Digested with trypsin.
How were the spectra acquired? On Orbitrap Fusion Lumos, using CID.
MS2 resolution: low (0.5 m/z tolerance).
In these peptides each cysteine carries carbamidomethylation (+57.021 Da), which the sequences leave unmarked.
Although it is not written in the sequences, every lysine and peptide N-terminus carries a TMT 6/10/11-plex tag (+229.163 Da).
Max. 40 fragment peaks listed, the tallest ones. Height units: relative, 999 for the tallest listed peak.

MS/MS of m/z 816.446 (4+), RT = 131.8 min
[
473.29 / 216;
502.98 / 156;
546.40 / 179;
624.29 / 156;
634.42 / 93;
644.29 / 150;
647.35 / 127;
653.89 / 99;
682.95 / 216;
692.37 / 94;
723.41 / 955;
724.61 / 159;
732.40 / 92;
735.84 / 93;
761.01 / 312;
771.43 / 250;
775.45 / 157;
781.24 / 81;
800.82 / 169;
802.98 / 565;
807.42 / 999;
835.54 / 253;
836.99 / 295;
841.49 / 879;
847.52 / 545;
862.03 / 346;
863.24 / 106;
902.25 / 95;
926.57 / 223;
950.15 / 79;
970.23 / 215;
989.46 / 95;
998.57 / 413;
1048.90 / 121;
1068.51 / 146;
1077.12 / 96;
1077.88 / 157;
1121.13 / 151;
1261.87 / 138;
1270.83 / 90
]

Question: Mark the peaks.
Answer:
  682.95 y9²⁺
  732.40 y10²⁺
  761.01 y11²⁺
  862.03 y13²⁺
  926.57 y14²⁺
  970.23 y15²⁺
  998.57 y16²⁺
  1048.90 y17²⁺
  1077.88 y18²⁺
  1121.13 y19²⁺
  1270.83 y22²⁺
  847.52 y22³⁺
  624.29 b4
  723.41 b5
  950.15 b18²⁺
  1261.87 y22-H2O²⁺
  647.35 y15³⁺ or y8²⁺
  724.61 b5 isotope

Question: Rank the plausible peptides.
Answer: PLIAVPTTSGTGSETTGVAIFDYEHLK - very high

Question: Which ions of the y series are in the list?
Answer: y9, y10, y11, y13, y14, y15, y16, y17, y18, y19 and y22.